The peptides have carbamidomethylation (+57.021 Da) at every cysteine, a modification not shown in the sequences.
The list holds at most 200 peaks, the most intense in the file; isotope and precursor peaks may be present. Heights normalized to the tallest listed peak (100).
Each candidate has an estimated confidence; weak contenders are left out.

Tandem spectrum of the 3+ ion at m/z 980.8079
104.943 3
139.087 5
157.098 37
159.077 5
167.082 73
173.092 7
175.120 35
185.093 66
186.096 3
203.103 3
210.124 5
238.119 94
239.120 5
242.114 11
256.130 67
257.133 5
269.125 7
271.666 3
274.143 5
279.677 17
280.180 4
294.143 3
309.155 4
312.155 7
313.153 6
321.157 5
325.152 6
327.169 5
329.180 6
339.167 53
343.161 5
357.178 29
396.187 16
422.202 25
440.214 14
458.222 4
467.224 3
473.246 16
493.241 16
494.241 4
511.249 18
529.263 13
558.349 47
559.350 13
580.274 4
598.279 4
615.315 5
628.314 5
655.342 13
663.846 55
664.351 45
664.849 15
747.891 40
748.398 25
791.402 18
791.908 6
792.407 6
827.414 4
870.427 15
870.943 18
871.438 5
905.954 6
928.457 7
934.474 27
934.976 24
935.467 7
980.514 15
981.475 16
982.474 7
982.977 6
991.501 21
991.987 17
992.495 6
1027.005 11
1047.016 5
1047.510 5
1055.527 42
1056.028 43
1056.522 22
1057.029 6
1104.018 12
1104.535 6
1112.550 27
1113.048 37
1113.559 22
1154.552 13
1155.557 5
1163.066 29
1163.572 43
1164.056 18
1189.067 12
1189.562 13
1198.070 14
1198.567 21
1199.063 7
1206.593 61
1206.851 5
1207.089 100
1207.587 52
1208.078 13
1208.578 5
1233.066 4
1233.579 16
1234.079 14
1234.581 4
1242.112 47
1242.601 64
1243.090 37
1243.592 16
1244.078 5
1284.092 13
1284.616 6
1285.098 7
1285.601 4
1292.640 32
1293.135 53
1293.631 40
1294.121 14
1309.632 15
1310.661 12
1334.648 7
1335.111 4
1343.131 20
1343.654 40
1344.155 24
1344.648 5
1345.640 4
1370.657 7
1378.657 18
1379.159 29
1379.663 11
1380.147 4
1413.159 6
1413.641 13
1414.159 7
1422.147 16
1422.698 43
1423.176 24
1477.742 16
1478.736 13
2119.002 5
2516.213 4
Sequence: PSATTASTNGANGASASPAPGNLSANDNIRR
Reliability: firm
Precursor mass error: -2.1 ppm | Explained intensity: 73% | Cleavages seen: 20 of 30 | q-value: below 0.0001 | From protein: Probable ATP-citrate synthase subunit 1 (B14D6.310, Q8X097) | Neutral mass: 2939.402 Da
Peaks accounted for: a2 157.098 | int(SA) 159.077 | b2-H2O 167.082 | int(AT) 173.092 | y1 175.120 | b2 185.093 | b2 M+1 186.096 | int(TT) 203.103 | b3-H2O 238.119 | b3-H2O M+1 239.120 | b3 256.130 | b3 M+1 257.133 | int(PGN) 269.125 | y4++ 279.677 | y4++ M+1 280.180 | int(ASPA) 327.169 | a4 329.180 | b4-H2O 339.167 | int(DNI) 343.161 | b4 357.178 | b5-H2O 440.214 | b5 458.222 | y8++ 473.246 | b6-H2O 511.249 | b6 529.263 | y4 558.349 | y4 M+1 559.350 | b7-H2O 598.279 | y11++ 615.315 | y12-NH3++ 655.342 | y12++ 663.846 | y12++ M+1 664.351 | y12++ M+2 664.849 | y14++ 747.891 | y14++ M+1 748.398 | y15++ 791.402 | y15++ M+1 791.908 | y15++ M+2 792.407 | y17++ 870.427 | y18++ 905.954 | y8-NH3 928.457 | y19++ 934.474 | y19++ M+1 934.976 | y20++ 991.501 | y21++ 1027.005 | y22-NH3++ 1047.016 | y22-NH3++ M+1 1047.510 | y22++ 1055.527 | y22++ M+1 1056.028 | y22++ M+2 1056.522 | y22++ M+3 1057.029 | y23-NH3++ 1104.018 | y23++ 1112.550 | y23++ M+1 1113.048 | y23++ M+2 1113.559 | y24-NH3++ 1154.552 | y24++ 1163.066 | y24++ M+1 1163.572 | y25-NH3++ 1198.070 | y25-NH3++ M+1 1198.567 | y25-NH3++ M+2 1199.063 | y25++ 1206.593 | y25++ M+1 1207.089 | y25++ M+2 1207.587 | y26-NH3++ 1233.579 | y26-NH3++ M+1 1234.079 | y26-NH3++ M+2 1234.581 | y26++ 1242.112 | y27-NH3++ 1284.092 | y27++ 1292.640 | y27++ M+1 1293.135 | y27++ M+2 1293.631 | y28-NH3++ 1334.648 | y28++ 1343.131 | y29++ 1378.657 | y29++ M+1 1379.159 | y29++ M+2 1379.663 | y30-H2O++ 1413.159 | y14-NH3 1477.742 | y14-NH3 M+1 1478.736

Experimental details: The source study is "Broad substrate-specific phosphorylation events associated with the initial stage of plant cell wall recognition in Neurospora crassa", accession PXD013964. The biological source of the sample is Neurospora crassa. Sample details: strain: FGSC 2489; genotype: wild type; medium: Vogel's salts, pre-grown on 2% sucrose; treatment: D-xylose; dose: 2 mM; time: 2 minute. The protein sample was treated with trypsin for digestion. MS used: Q Exactive.